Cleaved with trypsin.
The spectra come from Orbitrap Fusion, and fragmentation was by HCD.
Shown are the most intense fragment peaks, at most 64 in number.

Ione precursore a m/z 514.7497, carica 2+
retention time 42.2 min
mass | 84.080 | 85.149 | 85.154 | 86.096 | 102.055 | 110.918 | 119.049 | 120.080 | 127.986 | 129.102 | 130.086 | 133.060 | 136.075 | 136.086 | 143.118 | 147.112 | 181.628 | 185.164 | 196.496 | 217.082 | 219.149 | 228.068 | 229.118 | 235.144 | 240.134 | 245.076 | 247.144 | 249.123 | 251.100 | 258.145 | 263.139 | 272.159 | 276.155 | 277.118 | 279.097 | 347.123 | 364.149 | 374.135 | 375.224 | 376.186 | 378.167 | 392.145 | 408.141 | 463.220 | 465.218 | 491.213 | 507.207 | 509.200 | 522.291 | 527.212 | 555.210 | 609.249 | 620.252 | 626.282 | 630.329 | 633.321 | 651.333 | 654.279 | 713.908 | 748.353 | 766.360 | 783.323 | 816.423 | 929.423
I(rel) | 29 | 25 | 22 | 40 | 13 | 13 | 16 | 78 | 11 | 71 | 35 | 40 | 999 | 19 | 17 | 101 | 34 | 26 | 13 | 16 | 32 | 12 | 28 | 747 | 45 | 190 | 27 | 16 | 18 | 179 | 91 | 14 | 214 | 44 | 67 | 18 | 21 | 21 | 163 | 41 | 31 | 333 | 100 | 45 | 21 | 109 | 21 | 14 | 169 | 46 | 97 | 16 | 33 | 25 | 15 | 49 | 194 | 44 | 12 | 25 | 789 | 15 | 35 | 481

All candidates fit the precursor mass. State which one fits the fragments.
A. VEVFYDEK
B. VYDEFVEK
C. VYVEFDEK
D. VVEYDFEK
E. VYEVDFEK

Best fit: B

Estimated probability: 0.99
Labelled peaks: 147.112 [y1]; 276.155 [y2]; 375.224 [y3]; 522.291 [y4]; 651.333 [y5]; 766.360 [y6]; 929.423 [y7]; 465.218 [y7^2+]; 263.139 [b2]; 378.167 [b3]; 507.207 [b4]; 654.279 [b5]; 129.102 [y1-H2O]; 130.086 [y1-NH3]; 258.145 [y2-H2O]; 633.321 [y5-H2O]; 748.353 [y6-H2O]; 235.144 [a2]; 626.282 [a5]; 217.082 [internal DE-CO]; 219.149 [internal FV-CO]; 229.118 [internal VE]; 245.076 [internal DE]; 247.144 [internal FV]; 249.123 [internal EF-CO]; 251.100 [internal YD-CO]; 277.118 [internal EF]; 279.097 [internal YD]; 374.135 [internal DEF-H2O]; 376.186 [internal EFV]; 392.145 [internal DEF]; 408.141 [internal YDE]; 491.213 [internal DEFV]; 555.210 [internal YDEF]; 84.080 [imm. K-NH3]; 102.055 [imm. E]; 120.080 [imm. F]; 136.075 [imm. Y]